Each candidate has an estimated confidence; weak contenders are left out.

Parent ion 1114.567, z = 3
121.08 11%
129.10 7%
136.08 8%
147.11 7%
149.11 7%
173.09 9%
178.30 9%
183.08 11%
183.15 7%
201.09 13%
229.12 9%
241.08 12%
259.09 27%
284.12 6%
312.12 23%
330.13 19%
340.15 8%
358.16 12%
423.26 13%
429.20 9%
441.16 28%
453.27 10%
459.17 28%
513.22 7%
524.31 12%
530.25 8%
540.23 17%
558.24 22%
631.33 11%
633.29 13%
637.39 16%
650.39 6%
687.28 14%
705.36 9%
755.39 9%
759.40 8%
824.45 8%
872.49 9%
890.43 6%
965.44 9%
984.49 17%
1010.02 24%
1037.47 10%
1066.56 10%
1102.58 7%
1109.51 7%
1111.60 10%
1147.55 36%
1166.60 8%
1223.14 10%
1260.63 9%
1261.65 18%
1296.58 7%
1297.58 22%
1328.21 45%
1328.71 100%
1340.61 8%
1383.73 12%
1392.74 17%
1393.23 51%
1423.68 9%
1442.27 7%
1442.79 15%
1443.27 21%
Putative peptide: EAEEVEPILEALPKLEQYIYC[+57.0215]SSAGVYLK (prob. 99%)
PTMs: carbamidomethylation on C21
Formula: C152H237N33O49S
Calculated monoisotopic mass: 3340.6789 Da
Bonds covered: 17 of 28
Source protein: Chloroplast stem-loop binding protein of 41 kDa b, chloroplastic (CSP41B, Q9SA52)
Organism: Arabidopsis thaliana
Observed mass: 3340.679 Da
Peaks accounted for:
* 129.10 = y1-H2O
* 136.08 = imm(Y)
* 147.11 = y1
* 173.09 = a2
* 183.08 = b2-H2O
* 201.09 = b2
* 229.12 = internal EV
* 241.08 = internal EE-H2O
* 259.09 = internal EE
* 312.12 = b3-H2O
* 330.13 = b3
* 340.15 = internal EEV-H2O
* 358.16 = internal EEV
* 423.26 = y3
* 429.20 = internal AEEV
* 441.16 = b4-H2O
* 453.27 = internal EPIL
* 459.17 = b4
* 524.31 = internal PILEA
* 530.25 = a5
* 540.23 = b5-H2O
* 558.24 = b5
* 637.39 = internal PILEAL
* 650.39 = y6
* 687.28 = b6
* 759.40 = internal PKLEQY
* 824.45 = y8
* 984.49 = y9
* 1010.02 = y17²⁺
* 1066.56 = y18²⁺
* 1147.55 = y10
* 1166.60 = y20²⁺
* 1223.14 = y21²⁺
* 1260.63 = y11
* 1328.21 = y23²⁺
* 1328.71 = y23²⁺+i
* 1383.73 = y24-H2O²⁺
* 1392.74 = y24²⁺
* 1393.23 = y24²⁺+i
* 1423.68 = y12
* 1442.27 = y25²⁺
* 1442.79 = y25²⁺+i
* 1443.27 = y25²⁺+2i

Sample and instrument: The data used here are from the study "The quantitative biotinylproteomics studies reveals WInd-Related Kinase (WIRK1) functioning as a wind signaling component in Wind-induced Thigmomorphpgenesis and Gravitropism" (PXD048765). Organism of origin: Arabidopsis thaliana. Experimental condition: material: aerial parts; treatment: wind 4 m/s for 5 min; genotype: MKK1-TurboID transgenic. Acquired on Orbitrap Fusion Lumos.